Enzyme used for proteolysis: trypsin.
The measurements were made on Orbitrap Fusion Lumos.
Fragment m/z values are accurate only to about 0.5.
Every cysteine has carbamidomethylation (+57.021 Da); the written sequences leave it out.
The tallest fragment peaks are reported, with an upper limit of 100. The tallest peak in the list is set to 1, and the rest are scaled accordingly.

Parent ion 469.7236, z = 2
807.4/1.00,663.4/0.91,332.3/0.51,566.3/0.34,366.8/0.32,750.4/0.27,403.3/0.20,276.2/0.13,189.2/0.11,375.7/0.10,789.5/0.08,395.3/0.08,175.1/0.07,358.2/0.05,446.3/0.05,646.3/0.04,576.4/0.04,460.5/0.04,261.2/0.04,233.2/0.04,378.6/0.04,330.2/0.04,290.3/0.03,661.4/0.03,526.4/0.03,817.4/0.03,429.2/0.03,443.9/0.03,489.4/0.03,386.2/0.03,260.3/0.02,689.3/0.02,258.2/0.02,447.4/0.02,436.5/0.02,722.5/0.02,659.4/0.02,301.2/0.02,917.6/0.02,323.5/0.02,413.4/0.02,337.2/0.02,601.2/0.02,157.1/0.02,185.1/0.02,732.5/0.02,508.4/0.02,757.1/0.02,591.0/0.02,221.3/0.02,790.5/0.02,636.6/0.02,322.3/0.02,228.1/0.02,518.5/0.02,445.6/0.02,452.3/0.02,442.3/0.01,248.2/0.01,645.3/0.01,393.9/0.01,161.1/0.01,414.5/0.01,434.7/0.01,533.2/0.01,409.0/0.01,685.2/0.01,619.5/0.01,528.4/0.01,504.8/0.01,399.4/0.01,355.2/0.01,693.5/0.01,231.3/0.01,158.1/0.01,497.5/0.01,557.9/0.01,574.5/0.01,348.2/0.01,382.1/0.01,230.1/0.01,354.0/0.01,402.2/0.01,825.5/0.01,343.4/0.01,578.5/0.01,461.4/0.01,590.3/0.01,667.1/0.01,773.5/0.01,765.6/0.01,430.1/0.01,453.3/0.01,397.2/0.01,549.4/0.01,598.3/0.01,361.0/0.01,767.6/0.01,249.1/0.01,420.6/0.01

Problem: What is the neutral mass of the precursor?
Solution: Using (m/z − 1.00728) × 2, the mass is 937.433 Da.

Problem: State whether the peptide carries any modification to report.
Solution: No modification to report.

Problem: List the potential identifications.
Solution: {"MGSPYLDR": 0.99}

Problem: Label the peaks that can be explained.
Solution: y1 = 175.1, b2 = 189.2, b3-H2O = 258.2, b3 = 276.2, y2 = 290.3, y5++ = 332.3, y6-H2O++ = 366.8, y6++ = 375.7, y3-NH3 = 386.2, y3 = 403.3, y4 = 566.3, y5-NH3 = 646.3, y5 = 663.4, y6 = 750.4, y7-H2O = 789.5, y7-H2O isotope = 790.5, y7 = 807.4

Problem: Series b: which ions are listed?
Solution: b2 and b3.